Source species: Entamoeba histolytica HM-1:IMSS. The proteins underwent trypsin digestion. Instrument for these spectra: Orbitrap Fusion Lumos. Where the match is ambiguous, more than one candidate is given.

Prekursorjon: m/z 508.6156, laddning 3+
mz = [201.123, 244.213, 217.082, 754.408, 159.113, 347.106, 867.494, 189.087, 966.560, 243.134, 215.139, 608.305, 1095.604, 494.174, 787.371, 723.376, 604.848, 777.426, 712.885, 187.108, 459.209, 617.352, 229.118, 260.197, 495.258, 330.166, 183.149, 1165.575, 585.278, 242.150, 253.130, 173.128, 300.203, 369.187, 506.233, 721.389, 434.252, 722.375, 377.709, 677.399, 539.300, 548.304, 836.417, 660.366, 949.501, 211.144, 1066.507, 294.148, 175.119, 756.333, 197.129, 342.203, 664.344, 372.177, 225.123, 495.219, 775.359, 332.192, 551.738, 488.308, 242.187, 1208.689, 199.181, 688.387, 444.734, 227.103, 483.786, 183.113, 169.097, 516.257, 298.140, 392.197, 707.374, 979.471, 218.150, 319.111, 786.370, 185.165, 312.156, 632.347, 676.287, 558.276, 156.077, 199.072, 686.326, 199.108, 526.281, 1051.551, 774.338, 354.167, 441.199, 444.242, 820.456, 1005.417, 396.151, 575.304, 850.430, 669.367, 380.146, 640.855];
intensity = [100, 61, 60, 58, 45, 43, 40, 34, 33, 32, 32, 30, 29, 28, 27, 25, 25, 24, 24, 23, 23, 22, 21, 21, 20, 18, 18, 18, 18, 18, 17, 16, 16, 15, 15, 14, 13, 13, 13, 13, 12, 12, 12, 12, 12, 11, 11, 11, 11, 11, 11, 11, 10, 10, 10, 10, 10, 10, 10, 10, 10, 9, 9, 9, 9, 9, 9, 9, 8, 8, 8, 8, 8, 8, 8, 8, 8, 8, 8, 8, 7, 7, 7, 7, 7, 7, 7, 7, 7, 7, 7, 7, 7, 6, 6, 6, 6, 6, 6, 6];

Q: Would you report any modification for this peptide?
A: The answer is no.

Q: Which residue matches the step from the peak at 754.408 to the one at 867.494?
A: That is a gap of 113.086, so it matches leucine or isoleucine (L/I) (residue mass 113.084).

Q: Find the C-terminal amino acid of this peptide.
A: Lysine [K].

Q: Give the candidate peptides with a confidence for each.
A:
* VSELEVIHEEVIK, secure, 99%

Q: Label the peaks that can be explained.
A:
- 159.113: a2
- 169.097: b2-H2O
- 187.108: b2
- 242.187: y2-H2O
- 260.197: y2
- 298.140: b3-H2O
- 312.156: int(SEL-H2O)
- 330.166: int(SEL)
- 342.203: int(LEV)
- 354.167: int(ELE-H2O)
- 372.177: int(ELE)
- 377.709: y6++
- 396.151: int(HEE)
- 434.252: y7++
- 459.209: int(SELE)
- 483.786: y8++
- 488.308: y4
- 495.219: int(HEEV)
- 539.300: y9-H2O++
- 548.304: y9++
- 558.276: b5
- 604.848: y10++
- 617.352: y5
- 660.366: y11-H2O++
- 669.367: y11++
- 712.885: y12++
- 754.408: y6
- 867.494: y7
- 966.560: y8
- 1095.604: y9
- 1165.575: b10
- 1208.689: y10

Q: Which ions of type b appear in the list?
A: b2, b5 and b10.

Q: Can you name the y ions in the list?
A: y2, y4, y5, y6, y7, y8, y9, y10, y11 and y12.